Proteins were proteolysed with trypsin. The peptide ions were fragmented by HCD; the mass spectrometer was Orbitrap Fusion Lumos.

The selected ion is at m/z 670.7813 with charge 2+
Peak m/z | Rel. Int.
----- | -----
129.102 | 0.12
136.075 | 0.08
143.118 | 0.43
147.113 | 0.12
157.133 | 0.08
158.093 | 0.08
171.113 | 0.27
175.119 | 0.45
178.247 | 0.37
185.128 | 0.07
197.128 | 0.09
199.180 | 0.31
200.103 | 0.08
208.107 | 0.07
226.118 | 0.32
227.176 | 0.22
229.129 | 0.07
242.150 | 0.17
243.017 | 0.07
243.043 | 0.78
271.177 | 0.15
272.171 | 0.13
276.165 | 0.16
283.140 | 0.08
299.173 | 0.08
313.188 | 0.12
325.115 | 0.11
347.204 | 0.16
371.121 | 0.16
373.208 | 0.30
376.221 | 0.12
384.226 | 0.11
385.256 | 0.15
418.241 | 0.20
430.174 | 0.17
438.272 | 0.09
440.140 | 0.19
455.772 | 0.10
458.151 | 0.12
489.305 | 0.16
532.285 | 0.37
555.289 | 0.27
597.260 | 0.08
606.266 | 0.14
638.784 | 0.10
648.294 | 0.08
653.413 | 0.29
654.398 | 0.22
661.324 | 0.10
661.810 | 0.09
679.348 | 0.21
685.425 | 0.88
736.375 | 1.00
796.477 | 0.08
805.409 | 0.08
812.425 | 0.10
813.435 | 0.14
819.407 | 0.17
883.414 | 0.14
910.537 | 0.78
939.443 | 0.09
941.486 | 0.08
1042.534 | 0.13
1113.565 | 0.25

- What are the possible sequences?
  {"[Gln->pyro-Glu]-QSGDSM[Oxidation]GFNAATR": "99%"}

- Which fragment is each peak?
  y1-NH3 = 158.093 | y1 = 175.119 | y2 = 276.165 | y3 = 347.204 | b4 = 371.121 | y4 = 418.241 | b5-H2O = 440.140 | b5 = 458.151 | y5 = 532.285 | y12-H2O 2+ = 606.266 | precursor-CH4SO 2+ = 638.784 | y6 = 679.348 | y7 = 736.375 | y8-CH4SO = 819.407 | y8 = 883.414